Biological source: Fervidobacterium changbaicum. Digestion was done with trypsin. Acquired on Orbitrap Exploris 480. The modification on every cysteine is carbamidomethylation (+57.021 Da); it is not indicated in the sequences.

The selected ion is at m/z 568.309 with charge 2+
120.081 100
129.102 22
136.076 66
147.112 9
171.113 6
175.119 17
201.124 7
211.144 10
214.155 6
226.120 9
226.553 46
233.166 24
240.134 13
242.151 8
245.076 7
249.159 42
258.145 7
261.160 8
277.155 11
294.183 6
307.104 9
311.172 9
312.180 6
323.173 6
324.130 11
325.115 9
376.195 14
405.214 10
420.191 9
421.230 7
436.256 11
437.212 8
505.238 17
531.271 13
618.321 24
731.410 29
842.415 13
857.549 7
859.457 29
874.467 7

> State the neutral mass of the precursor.
1134.603 Da, i.e. (m/z − 1.00728) × 2.

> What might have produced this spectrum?
- YLQLLESGGR [0.99]

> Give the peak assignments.
- immonium Y, 136.076
- y1, 175.119
- a2, 249.159
- b2, 277.155
- y4, 376.195
- b3, 405.214
- y8-H2O(2+), 421.230
- y5, 505.238
- y6, 618.321
- y7, 731.410
- y8, 859.457

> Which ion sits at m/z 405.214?
The ion observed at m/z 405.214 is b3. It represents the first 3 residues (YLQ), charge 1+.

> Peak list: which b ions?
b2 and b3.

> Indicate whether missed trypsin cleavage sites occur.
No, none.